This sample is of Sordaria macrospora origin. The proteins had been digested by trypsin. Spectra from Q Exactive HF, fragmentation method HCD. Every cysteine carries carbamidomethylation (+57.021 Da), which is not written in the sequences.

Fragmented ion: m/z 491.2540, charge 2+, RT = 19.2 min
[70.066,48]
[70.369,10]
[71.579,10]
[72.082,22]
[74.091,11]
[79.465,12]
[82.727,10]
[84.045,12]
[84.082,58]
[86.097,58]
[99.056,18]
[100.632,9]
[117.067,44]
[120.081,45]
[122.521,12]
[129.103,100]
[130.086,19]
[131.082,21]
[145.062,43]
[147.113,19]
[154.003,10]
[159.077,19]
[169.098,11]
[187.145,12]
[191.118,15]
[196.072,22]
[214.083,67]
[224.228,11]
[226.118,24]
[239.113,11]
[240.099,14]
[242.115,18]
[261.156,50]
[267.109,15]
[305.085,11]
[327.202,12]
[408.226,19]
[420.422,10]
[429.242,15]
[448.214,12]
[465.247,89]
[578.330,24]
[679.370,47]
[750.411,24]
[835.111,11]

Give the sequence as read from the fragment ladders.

Precursor m/z 491.2540, charge 2+, neutral mass 980.493 Da.

Reading the y ions from the C-terminus, with water plus a proton (19.018) as the start:
y1 147.113: +128.095 = K
y2 261.156: +114.043 = N
y3 408.226: +147.070 = F
y4 465.247: +57.021 = G
y5 578.330: +113.083 = L/I
y6 679.370: +101.040 = T
y7 750.411: +71.041 = A
From the final y ion to the full peptide (MH+): 231.09 = residues left unassigned

That gives [gap 231.09]ATLGFNK; these steps do not settle the rest. L = Leu or Ile.

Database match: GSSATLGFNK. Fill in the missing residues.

GSS accounts for the 231.09 gap (calc. 231.086).
Total: 980.493 Da calculated, 980.493 Da from the precursor.

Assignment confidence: 99%
Peak assignments:
mz,ion
84.082,K-NH3 immonium
86.097,L/I immonium
117.067,a2
120.081,F immonium
129.103,y1-H2O
130.086,y1-NH3
131.082,internal SA-CO
145.062,b2
147.113,y1
159.077,internal SA
214.083,b3-H2O
261.156,y2
408.226,y3
448.214,y4-NH3
465.247,y4
578.330,y5
679.370,y6
750.411,y7